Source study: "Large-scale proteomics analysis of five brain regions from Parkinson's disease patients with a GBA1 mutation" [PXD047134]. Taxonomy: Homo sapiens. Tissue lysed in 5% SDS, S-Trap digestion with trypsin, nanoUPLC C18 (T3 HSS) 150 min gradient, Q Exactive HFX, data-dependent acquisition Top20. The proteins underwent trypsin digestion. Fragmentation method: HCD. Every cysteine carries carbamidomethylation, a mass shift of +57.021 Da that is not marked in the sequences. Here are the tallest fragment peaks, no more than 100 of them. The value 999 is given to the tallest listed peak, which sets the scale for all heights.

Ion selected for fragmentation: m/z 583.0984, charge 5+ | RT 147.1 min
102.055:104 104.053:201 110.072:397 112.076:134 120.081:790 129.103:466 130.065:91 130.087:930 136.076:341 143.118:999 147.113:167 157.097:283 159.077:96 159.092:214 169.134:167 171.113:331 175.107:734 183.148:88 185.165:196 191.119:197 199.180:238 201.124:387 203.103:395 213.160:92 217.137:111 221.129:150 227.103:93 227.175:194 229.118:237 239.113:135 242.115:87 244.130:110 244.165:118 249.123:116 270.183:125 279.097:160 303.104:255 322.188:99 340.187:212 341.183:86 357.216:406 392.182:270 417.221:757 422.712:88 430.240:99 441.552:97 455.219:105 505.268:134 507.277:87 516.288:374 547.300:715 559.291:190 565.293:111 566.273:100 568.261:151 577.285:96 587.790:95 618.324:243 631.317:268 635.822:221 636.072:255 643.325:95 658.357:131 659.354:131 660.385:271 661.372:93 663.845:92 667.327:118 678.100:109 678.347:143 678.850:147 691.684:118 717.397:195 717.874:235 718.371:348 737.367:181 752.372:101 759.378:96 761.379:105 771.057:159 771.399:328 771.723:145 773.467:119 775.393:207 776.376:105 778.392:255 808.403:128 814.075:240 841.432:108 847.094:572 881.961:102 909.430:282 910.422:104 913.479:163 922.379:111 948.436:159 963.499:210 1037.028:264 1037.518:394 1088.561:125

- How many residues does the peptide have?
  25 residues long.

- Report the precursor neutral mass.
  The value is 2910.456 Da, the product of (m/z − 1.00728) and 5.

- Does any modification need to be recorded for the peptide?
  None to report.

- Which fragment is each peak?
  417.221 y4
516.288 y5
631.317 y6
778.392 y7
909.430 y8
455.219 y8(2+)
1037.518 y9
717.874 y12(2+)
775.393 y13(2+)
963.499 y16(2+)
1037.028 y17(2+)
691.684 y17(3+)
737.367 y18(3+)
771.057 y19(3+)
814.075 y20(3+)
847.094 y21(3+)
203.103 b2
242.115 b3-18
175.107 a2
270.183 internal GIV
357.216 internal KDL
102.055 imm E
104.053 imm M
110.072 imm H
120.081 imm F
718.371 y12(2+) isotope

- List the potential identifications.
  {"TTGIVETHFTFKDLHFKMFDVGGQR": "99%"}

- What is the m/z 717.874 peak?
  It is y12(2+) at m/z 717.874: the last 12 residues (LHFKMFDVGGQR), charge 2+.

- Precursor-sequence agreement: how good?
  Error +2.4 ppm vs. calculated m/z 583.0970.

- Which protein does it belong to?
  Guanine nucleotide-binding protein G(i) subunit alpha-1 (GNAI1, P63096), residues 181 to 205; it is shared, with other genes numbering 1.

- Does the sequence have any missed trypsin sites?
  The sequence shows 2: after K12 and K17.